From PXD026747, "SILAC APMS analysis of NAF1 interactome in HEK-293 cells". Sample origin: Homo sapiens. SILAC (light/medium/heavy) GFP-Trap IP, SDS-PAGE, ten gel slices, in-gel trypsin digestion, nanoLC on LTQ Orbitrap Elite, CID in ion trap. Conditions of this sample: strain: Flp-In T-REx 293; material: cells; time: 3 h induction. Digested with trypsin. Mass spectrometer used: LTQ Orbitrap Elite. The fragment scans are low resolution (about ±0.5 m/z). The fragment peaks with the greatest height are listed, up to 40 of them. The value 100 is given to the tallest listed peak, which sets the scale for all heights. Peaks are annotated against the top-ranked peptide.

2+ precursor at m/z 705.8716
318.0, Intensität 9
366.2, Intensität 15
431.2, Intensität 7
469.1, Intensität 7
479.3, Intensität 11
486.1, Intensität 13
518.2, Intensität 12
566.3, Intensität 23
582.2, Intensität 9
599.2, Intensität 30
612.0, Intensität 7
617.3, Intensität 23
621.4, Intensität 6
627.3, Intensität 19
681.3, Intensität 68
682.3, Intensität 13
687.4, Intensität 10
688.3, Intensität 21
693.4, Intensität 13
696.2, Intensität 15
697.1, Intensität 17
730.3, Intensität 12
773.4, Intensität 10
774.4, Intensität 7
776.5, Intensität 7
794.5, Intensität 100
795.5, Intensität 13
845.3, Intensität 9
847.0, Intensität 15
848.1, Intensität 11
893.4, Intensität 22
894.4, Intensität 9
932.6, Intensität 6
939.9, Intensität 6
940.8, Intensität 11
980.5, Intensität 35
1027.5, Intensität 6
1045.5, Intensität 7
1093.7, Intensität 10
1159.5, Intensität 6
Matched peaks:
318.0	b3
366.2	y3
431.2	b4
479.3	y4
518.2	b5
566.3	y5
599.2	b6-H2O
612.0	y11++
617.3	b6
681.3	y6
682.3	y6 13C
697.1	precursor-H2O++
730.3	b7
776.5	y7-H2O
794.5	y7
795.5	y7 13C
845.3	b8
893.4	y8
894.4	y8 13C
932.6	b9
980.5	y9
1027.5	b10-H2O
1045.5	b10
1093.7	y10
1159.5	b11
Top hit: GMELSVLDSLNAR(+6.02) [firm, 99%]
Formula: C52[13C]6H101N17O21S | Precursor mass error: +0.5 ppm | Intensity explained: 73% | Cleavages seen: 10 of 12 | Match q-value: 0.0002 | Taxon: Homo sapiens